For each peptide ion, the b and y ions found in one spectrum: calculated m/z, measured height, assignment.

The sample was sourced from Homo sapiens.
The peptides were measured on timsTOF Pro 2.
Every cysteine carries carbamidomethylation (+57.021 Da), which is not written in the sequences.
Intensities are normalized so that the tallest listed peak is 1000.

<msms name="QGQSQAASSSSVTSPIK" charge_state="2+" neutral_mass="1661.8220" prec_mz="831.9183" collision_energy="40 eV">
<mz_array>314.146 357.250 401.178 444.282 545.329 600.274 644.398 671.311 758.343 818.462 992.526 1063.563 1134.600</mz_array>
<intensity_array>764 703 558 818 673 697 291 952 67 655 424 1000 667</intensity_array>
<assignment>"b3" "y3" "b4" "y4" "y5" "b6" "y6" "b7" "b8" "y8" "y10" "y11" "y12"</assignment>
</msms>

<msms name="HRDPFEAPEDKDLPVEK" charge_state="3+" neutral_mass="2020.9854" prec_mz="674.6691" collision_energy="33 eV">
<mz_array>294.167 391.683 409.194 427.201 472.258 472.277 475.728 540.249 585.306 585.361 597.762 620.825 653.315 661.810 685.346 700.388 719.323 775.865 782.358 807.406 824.392 828.483 853.395 873.926 938.447 943.509 1072.552 1079.490 1169.605</mz_array>
<intensity_array>209 377 186 1000 388 255 656 332 299 273 449 26 212 265 380 347 196 436 436 344 158 316 199 281 416 186 293 43 309</intensity_array>
<assignment>"b2" "b6^2" "b3" "b7^2" "y8^2" "y4" "b8^2" "b9^2" "y10^2" "y5" "b10^2" "y11^2" "b5" "b11^2" "y12^2" "y6" "b12^2" "b13^2" "b6" "y14^2" "b14^2" "y7" "b7" "b15^2" "b16^2" "y8" "y9" "b9" "y10"</assignment>
</msms>

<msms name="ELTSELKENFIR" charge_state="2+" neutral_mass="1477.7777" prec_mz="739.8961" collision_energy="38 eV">
<mz_array>243.134 344.182 431.214 435.271 549.314 560.256 673.340 678.357 801.435 806.452 919.536 930.478 1044.521 1048.579 1135.611 1191.589 1236.658</mz_array>
<intensity_array>240 339 314 25 590 365 305 1000 274 387 419 214 111 316 180 165 301</intensity_array>
<assignment>"b2" "b3" "b4" "y3" "y4" "b5" "b6" "y5" "b7" "y6" "y7" "b8" "b9" "y8" "y9" "b10" "y10"</assignment>
</msms>

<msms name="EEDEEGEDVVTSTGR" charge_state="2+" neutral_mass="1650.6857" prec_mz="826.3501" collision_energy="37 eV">
<mz_array>232.140 333.188 374.119 420.220 503.162 521.268 620.336 632.205 689.226 719.405 818.269 834.432 933.296 963.474 1020.496 1032.364 1131.432 1149.538 1278.581 1393.608</mz_array>
<intensity_array>604 705 539 586 932 949 1000 237 529 441 288 329 471 437 437 217 319 295 119 122</intensity_array>
<assignment>"y2" "y3" "b3" "y4" "b4" "y5" "y6" "b5" "b6" "y7" "b7" "y8" "b8" "y9" "y10" "b9" "b10" "y11" "y12" "y13"</assignment>
</msms>

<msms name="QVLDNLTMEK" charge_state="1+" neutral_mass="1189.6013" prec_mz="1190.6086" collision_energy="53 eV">
<mz_array>456.245 508.244 570.288 621.328 683.372 735.371 784.420 850.398 963.482 1044.503</mz_array>
<intensity_array>401 521 1000 401 373 461 350 682 825 447</intensity_array>
<assignment>"b4" "y4" "b5" "y5" "b6" "y6" "b7" "y7" "y8" "b9"</assignment>
</msms>

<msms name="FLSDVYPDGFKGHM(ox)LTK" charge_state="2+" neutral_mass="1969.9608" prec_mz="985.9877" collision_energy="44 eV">
<mz_array>248.160 508.280 562.287 645.339 702.360 725.350 937.430</mz_array>
<intensity_array>916 923 516 177 700 1000 715</intensity_array>
<assignment>"y2" "y4" "b5" "y5" "y6" "b6" "b8"</assignment>
</msms>

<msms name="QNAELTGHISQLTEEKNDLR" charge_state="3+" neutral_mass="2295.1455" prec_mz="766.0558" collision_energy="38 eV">
<mz_array>288.203 314.146 502.754 517.273 559.296 645.368 697.357 761.878 774.410 791.913 820.424 903.453 927.489 1004.501 1027.529 1084.551 1332.675</mz_array>
<intensity_array>774 647 417 476 619 651 504 163 647 754 603 623 1000 401 679 448 325</intensity_array>
<assignment>"y2" "b3" "y8^2" "y4" "y9^2" "y5" "b13^2" "b14^2" "y6" "y13^2" "y14^2" "y7" "y16^2" "y8" "y18^2" "y19^2" "y11"</assignment>
</msms>

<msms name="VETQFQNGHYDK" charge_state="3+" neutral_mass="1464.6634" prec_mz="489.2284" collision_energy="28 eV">
<mz_array>262.140 425.203 431.196 458.225 504.730 562.262 568.760 602.773 619.283 683.805 733.326 733.352 847.394 861.385 1008.453 1041.475 1136.512</mz_array>
<intensity_array>634 791 781 329 795 652 676 871 848 371 514 476 276 1000 519 500 262</intensity_array>
<assignment>"y2" "y3" "y7^2" "b4" "y8^2" "y4" "y9^2" "b10^2" "y5" "y11^2" "y6" "b6" "b7" "y7" "y8" "b9" "y9"</assignment>
</msms>

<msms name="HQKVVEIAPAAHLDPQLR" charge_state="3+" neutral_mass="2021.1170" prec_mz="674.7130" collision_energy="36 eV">
<mz_array>266.125 288.203 296.682 394.220 439.746 493.288 510.783 513.314 537.309 559.309 572.827 592.357 594.828 628.341 641.357 697.899 715.891 721.399 741.425 755.412 765.425 814.960 834.483 878.484 879.007 905.520 943.036 949.521 1117.611 1188.648</mz_array>
<intensity_array>354 326 416 287 343 297 255 747 354 1000 430 230 386 333 234 281 379 131 154 508 733 506 377 435 250 303 237 179 113 207</intensity_array>
<assignment>"b2" "y2" "b5^2" "b3" "y7^2" "b4" "y9^2" "y4" "b10^2" "y10^2" "b11^2" "b5" "y11^2" "y5" "b12^2" "b13^2" "y13^2" "b6" "y6" "b14^2" "y14^2" "y15^2" "b7" "y7" "y16^2" "b8" "y17^2" "y8" "y10" "y11"</assignment>
</msms>

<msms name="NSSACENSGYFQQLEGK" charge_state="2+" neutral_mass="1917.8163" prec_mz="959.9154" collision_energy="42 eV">
<mz_array>360.151 446.261 520.182 574.320 649.225 702.378 763.268 849.446 850.300 907.321 1070.384 1156.563 1270.606</mz_array>
<intensity_array>723 903 1000 563 558 660 539 952 738 490 427 650 553</intensity_array>
<assignment>"b4" "y4" "b5" "y5" "b6" "y6" "b7" "y7" "b8" "b9" "b10" "y10" "y11"</assignment>
</msms>

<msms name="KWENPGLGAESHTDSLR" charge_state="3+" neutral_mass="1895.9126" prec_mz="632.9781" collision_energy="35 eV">
<mz_array>315.182 356.674 364.688 375.235 408.204 441.727 444.224 472.725 490.262 541.767 558.267 591.310 593.297 621.807 670.334 728.369 791.876 815.401 825.425 882.447 884.916 944.443 1015.480 1072.502 1185.586 1242.607</mz_array>
<intensity_array>701 908 985 580 720 952 937 623 594 710 179 701 618 671 1000 647 657 290 435 686 758 710 242 517 222 77</intensity_array>
<assignment>"b2" "b6^2" "y6^2" "y3" "y7^2" "b8^2" "b3" "y8^2" "y4" "b10^2" "b4" "y5" "y11^2" "y12^2" "y13^2" "y6" "y15^2" "y7" "b7" "b8" "y16^2" "y8" "y9" "y10" "y11" "y12"</assignment>
</msms>

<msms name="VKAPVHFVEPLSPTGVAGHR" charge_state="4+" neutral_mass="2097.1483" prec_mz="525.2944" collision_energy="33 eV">
<mz_array>312.178 316.698 369.199 396.261 397.717 439.766 440.236 441.233 495.329 504.287 539.305 552.814 596.326 609.356 632.388 652.872 697.374 701.398 779.456 780.433 794.427 878.525 881.459 994.543 1007.567 1091.596</mz_array>
<intensity_array>639 512 573 191 542 397 827 343 273 455 591 909 1000 455 430 627 876 442 285 579 548 330 782 233 288 251</intensity_array>
<assignment>"y2" "b6^2" "y3" "b4" "y8^2" "b8^2" "y4" "y9^2" "b5" "b9^2" "y5" "b10^2" "y6" "b11^2" "b6" "b12^2" "y7" "b13^2" "b7" "b15^2" "y8" "b8" "y9" "y10" "b9" "y11"</assignment>
</msms>

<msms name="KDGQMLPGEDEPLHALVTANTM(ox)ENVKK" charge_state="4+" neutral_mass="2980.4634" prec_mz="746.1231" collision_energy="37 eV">
<mz_array>244.129 382.702 429.209 433.226 488.319 490.247 525.766 560.250 600.764 617.362 625.824 673.334 717.885 764.397 770.387 774.362 786.414 809.880 827.408 865.445 866.422 891.483 915.956 956.004 956.451 966.480 979.488 1001.999 1013.517 1050.525 1059.020 1071.478 1106.549 1151.573 1155.076 1200.520 1247.583 1369.678 1410.657 1434.762</mz_array>
<intensity_array>427 565 363 779 536 1000 659 588 674 498 933 944 558 648 386 779 352 498 333 191 540 389 363 498 273 614 311 472 468 296 277 127 453 273 243 431 285 154 243 259</intensity_array>
<assignment>"b2" "y6^2" "b4" "y7^2" "y4" "y8^2" "y9^2" "b5" "b11^2" "y5" "y11^2" "b6" "y13^2" "y6" "b7" "b14^2" "y14^2" "b15^2" "b8" "y7" "b16^2" "y16^2" "b17^2" "y17^2" "b9" "b18^2" "y8" "b19^2" "y18^2" "y9" "b20^2" "b10" "y20^2" "y10" "y21^2" "b11" "b23^2" "y25^2" "b13" "y13"</assignment>
</msms>